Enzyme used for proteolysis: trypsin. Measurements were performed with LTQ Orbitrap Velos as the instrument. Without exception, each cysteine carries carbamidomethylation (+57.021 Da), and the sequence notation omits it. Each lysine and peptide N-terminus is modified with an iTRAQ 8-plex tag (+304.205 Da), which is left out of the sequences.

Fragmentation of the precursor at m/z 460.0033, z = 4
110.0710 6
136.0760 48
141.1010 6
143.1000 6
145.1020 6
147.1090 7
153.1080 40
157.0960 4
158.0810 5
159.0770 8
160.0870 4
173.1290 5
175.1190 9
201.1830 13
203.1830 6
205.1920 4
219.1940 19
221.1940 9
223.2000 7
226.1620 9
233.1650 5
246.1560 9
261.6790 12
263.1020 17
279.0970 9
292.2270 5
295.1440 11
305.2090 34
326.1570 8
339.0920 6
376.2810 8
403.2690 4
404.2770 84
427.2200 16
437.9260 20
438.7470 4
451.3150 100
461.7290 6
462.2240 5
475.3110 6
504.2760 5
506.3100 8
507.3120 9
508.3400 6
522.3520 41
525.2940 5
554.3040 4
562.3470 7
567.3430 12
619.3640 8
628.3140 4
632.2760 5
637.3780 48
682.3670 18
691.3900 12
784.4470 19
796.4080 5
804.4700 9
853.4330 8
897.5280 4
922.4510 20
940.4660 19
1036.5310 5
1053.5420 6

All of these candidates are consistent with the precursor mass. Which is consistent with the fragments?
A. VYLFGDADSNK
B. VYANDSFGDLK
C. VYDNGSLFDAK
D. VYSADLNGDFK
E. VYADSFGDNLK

C.

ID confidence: 99%
Matched peaks:
136.0760	Imm-Y
226.1620	y1++
261.6790	y2++
263.1020	FD internal
279.0970	YD internal
305.2090	tag ion
376.2810	a1
404.2770	b1
451.3150	y1
522.3520	y2
567.3430	b2
619.3640	y3-H2O
637.3780	y3
682.3670	b3
784.4470	y4
796.4080	b4
853.4330	b5
897.5280	y5
922.4510	b6-H2O
940.4660	b6
1036.5310	b7-NH3
1053.5420	b7